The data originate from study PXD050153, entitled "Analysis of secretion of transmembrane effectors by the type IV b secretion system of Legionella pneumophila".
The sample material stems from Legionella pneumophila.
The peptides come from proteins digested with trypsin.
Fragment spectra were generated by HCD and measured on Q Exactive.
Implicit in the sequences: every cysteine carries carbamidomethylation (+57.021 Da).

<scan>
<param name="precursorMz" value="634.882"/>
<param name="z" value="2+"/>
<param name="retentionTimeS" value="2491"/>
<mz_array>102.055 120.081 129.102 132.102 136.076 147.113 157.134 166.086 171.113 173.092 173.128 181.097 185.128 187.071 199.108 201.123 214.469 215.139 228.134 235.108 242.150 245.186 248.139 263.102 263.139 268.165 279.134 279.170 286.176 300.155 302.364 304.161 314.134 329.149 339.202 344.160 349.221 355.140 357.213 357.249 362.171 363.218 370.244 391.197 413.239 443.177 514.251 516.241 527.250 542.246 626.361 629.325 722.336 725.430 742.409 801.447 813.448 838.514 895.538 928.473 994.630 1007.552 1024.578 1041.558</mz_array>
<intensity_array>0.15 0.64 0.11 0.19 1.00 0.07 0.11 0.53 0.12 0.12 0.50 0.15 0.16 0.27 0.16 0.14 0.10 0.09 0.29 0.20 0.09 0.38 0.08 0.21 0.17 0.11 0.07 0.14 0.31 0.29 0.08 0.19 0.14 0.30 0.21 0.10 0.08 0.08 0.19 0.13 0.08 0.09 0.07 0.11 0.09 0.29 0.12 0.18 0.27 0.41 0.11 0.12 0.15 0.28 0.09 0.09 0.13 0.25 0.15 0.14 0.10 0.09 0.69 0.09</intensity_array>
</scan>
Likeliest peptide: KQIQQVIGEIL (99%)
Elemental formula: C57H101N15O17
Calculated mass: 1267.7500 Da
Bond coverage: 7 of 10
Precursor neutral mass: 1267.749 Da
Fragment ions:
102.06,imm E
132.10,y1
245.19,y2
363.22,b6++
370.24,b3
413.24,y4-H2O
626.36,b5
725.43,b6
838.51,b7
895.54,b8
1007.55,b9-NH3
1024.58,b9